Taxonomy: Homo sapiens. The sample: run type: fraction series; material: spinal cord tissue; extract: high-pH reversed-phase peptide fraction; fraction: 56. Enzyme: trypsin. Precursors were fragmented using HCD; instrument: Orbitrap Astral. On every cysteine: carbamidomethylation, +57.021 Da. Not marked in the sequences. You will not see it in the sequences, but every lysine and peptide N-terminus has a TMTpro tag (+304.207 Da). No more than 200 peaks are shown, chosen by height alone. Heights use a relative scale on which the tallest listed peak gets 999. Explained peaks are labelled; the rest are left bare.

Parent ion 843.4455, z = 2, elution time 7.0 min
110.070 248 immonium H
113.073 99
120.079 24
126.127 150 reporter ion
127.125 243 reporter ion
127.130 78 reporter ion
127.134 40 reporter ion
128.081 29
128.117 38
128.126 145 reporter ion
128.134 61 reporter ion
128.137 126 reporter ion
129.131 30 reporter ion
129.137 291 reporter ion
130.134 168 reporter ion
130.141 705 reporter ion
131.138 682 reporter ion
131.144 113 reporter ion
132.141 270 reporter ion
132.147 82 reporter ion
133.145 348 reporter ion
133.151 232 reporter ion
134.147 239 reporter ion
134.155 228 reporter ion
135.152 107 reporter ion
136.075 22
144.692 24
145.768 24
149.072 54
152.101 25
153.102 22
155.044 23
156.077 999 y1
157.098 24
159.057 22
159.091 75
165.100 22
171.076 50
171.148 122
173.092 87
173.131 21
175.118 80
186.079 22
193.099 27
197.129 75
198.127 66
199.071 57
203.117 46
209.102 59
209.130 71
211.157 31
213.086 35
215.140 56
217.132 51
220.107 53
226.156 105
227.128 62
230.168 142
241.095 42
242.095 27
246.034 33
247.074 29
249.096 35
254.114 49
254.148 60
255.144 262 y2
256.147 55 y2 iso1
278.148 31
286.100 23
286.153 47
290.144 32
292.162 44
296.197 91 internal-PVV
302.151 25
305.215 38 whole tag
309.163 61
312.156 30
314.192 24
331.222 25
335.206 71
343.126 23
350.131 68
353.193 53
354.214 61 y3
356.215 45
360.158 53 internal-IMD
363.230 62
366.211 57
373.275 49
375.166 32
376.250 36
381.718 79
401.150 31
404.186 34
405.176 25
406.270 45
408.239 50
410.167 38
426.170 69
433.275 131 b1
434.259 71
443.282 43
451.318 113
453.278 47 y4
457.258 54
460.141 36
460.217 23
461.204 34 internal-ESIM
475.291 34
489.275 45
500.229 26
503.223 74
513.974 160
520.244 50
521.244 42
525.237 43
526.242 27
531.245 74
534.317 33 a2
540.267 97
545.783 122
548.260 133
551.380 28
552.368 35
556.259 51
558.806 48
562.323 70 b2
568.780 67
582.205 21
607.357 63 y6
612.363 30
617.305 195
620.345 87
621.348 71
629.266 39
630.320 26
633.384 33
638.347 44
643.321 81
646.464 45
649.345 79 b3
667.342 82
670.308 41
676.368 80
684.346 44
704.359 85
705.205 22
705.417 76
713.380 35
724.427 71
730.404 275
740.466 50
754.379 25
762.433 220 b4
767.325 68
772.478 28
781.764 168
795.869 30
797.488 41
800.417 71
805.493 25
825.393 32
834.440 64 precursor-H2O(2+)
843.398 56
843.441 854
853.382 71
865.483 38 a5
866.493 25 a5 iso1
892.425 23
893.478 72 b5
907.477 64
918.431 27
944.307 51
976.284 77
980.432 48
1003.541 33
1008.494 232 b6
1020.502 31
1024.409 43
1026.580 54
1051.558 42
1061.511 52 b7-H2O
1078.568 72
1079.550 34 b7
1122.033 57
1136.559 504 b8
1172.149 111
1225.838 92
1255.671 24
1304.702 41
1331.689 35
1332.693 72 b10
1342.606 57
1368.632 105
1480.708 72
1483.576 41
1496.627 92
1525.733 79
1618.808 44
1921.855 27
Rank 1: QESIMDAGPVVVH
Reliability: 99%
Molecular formula: C67[13C]7H121N17[15N]2O23S
Calculated monoisotopic mass: 1684.8779 Da
Bonds covered: 12 of 12
Protein match: Tyrosine-protein phosphatase non-receptor type 11 (PTPN11, Q06124)
Measured neutral mass: 1684.876 Da